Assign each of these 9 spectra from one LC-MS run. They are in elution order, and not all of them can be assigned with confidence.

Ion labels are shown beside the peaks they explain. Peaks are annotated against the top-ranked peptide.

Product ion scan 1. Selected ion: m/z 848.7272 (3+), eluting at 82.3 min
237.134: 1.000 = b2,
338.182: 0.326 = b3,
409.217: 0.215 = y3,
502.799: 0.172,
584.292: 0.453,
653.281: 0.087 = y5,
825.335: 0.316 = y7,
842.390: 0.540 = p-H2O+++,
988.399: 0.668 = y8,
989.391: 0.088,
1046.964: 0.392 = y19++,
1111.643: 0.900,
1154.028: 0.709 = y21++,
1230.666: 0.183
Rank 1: VHTLHAGHMIAGDSKYGDEDFSR via the M+1 peak
Reliability: 90%
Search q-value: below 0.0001
Source protein: Pseudouridine synthase (rluC, A0A140FW35)
Species: Pseudomonas putida
Measured neutral mass: 2543.160 Da (M+1 peak)

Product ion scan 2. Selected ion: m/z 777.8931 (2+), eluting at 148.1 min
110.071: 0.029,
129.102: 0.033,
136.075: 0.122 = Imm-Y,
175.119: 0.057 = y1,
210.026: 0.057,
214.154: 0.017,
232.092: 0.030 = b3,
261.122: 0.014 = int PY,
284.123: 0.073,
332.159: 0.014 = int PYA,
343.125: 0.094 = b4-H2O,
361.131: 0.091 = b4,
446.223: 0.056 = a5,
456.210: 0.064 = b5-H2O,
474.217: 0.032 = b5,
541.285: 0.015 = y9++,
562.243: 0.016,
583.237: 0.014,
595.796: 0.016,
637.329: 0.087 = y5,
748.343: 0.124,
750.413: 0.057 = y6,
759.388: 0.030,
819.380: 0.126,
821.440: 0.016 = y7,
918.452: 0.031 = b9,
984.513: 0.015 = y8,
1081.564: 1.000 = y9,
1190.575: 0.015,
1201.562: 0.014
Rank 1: SGSQ[Deamidated]LPYAITTPYR
Reliability: 99%
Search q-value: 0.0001
Source protein: Pyruvate dehydrogenase E1 component (aceE, Q88QZ5)
Species: Pseudomonas putida
Measured neutral mass: 1553.772 Da

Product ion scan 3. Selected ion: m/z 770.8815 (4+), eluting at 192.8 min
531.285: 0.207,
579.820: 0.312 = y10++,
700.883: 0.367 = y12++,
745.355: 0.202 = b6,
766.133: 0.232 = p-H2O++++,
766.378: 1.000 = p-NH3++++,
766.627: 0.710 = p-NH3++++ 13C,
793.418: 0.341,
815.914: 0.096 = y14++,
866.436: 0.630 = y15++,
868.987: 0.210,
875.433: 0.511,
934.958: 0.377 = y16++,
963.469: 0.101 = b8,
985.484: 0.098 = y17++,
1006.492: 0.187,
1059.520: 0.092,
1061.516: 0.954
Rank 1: RFSPEQFAFTHTDDLEPFRGVLGQER via the M+1 peak
Reliability: 90%
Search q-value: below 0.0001
Source protein: endopeptidase La (PP_0680, Q88Q18)
Species: Pseudomonas putida
Measured neutral mass: 3079.497 Da (M+1 peak)

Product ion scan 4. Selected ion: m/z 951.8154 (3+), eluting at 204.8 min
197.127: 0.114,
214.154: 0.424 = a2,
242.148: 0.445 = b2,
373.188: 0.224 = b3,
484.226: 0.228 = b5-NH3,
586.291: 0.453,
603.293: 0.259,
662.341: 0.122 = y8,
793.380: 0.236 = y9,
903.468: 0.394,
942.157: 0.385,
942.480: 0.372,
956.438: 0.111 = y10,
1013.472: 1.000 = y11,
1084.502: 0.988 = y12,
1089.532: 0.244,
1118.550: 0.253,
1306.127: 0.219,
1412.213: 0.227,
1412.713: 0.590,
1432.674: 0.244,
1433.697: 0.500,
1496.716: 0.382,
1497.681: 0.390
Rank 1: QLMAGIGDLKQLSPDTVAGYMTASGAGAK via the M+2 peak
Reliability: 85%
Also possible: QLMAGIGDLKQ[Deamidated]LSPDTVAGYMTASGAGAK via the M+1 peak [5%]
The extra dalton could be deamidation or an isotope peak.
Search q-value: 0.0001
Source protein: Carboxymuconolactone decarboxylase-like domain-containing protein (PP_2422, Q88K69)
Species: Pseudomonas putida
Measured neutral mass: 2852.424 Da (M+2 peak)

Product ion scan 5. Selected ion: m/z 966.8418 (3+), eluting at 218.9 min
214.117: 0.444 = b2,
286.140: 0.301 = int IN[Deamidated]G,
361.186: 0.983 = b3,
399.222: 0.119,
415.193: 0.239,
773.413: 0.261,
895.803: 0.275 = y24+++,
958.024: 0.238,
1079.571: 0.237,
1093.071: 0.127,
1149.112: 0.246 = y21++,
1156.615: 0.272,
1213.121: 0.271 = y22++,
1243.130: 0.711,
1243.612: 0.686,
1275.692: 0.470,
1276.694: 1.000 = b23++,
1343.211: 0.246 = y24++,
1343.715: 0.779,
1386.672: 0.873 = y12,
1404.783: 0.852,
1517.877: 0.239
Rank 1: NVFLQLNADKIAGKPENIVENMIN[Deamidated]GR
Reliability: 20%
Also possible: NVFLQLNADKIAGKPEN[Deamidated]IVENMINGR [15%]; NVFLQLNADKIAGKPENIVEN[Deamidated]MINGR [15%]
Localization is not certain.
Measured neutral mass: 2897.504 Da

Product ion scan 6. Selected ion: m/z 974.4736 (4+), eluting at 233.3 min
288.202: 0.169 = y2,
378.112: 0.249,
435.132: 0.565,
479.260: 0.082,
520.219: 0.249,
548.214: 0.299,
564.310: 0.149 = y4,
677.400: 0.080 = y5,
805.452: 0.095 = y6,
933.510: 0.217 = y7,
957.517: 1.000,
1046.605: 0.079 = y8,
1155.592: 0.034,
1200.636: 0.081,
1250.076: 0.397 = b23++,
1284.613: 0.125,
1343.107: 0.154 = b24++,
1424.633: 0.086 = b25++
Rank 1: AAGELLEQHNTEADTSRPTFNSEWYLQQIFEIR via the M+1 peak
Reliability: 90%
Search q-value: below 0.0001
Source protein: Transcriptional regulator, GntR family (PP_2542, Q88JV5)
Species: Pseudomonas putida
Measured neutral mass: 3893.865 Da (M+1 peak)

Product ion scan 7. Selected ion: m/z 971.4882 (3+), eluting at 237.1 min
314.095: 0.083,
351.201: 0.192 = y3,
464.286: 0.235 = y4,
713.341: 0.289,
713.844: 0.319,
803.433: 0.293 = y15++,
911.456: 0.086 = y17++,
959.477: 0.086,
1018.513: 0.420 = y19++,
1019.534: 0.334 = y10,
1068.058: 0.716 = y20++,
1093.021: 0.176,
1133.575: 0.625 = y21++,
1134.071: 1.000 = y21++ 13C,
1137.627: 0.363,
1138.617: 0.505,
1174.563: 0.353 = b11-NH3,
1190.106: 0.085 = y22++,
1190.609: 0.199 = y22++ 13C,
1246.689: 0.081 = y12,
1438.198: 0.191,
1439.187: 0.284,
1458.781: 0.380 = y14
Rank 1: VSMNTLMVDVTDFPDVKGGNEVVLFGK via the M+1 peak
Reliability: 70%
Also possible: VSMN[Deamidated]TLMVDVTDFPDVKGGNEVVLFGK [15%]
The extra dalton could be deamidation or an isotope peak.
Source protein: Broad specificity amino-acid racemase (alr, Q88GJ9)
Species: Pseudomonas putida
Measured neutral mass: 2911.443 Da (M+1 peak)

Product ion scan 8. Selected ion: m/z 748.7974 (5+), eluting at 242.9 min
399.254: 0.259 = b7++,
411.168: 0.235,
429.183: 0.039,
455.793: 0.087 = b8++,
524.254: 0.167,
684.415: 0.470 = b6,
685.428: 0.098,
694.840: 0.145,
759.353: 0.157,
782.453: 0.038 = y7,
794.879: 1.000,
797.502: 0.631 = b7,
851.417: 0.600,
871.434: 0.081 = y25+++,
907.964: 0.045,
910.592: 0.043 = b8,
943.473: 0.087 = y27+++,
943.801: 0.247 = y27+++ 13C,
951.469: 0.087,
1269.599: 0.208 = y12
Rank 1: FRPGLLLLSEGDATLEKISLDSLGDDAESVHQLAK via the M+2 peak
Reliability: 60%
Measured neutral mass: 3738.951 Da (M+2 peak)

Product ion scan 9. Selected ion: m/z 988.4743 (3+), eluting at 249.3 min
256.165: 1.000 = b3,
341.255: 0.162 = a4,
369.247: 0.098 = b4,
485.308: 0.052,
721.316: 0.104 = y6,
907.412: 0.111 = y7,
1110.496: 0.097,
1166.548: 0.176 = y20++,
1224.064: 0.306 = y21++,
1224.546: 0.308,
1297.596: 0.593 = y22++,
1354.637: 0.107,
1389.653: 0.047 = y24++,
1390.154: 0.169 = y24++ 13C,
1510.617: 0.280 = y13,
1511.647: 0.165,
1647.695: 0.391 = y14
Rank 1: ALAIFDLDETLIHGDC[Carbamidomethyl]ASLWSEQMAR via the M+1 peak
Reliability: 90%
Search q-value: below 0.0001
Source protein: Phosphoserine phosphatase (PP_1721, Q88M53)
Species: Pseudomonas putida
Measured neutral mass: 2962.401 Da (M+1 peak)

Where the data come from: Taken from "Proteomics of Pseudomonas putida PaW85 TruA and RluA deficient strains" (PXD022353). Derived from Pseudomonas putida KT2440. Cells grown in M9 glucose + casamino acids to mid-log (OD580 ~1.0); whole-cell proteome trypsin digested; label-free LC-MS/MS on Agilent 1200 nanoLC with LTQ Orbitrap XL; MaxQuant/Perseus quantification. Recorded for this sample: strain: PaW85 (KT2440 isogenic); material: whole cells; genotype: truA deletion; medium: M9 glucose + casamino acids; time: mid-log phase. Proteolytic enzyme: trypsin. Data acquired on LTQ Orbitrap XL.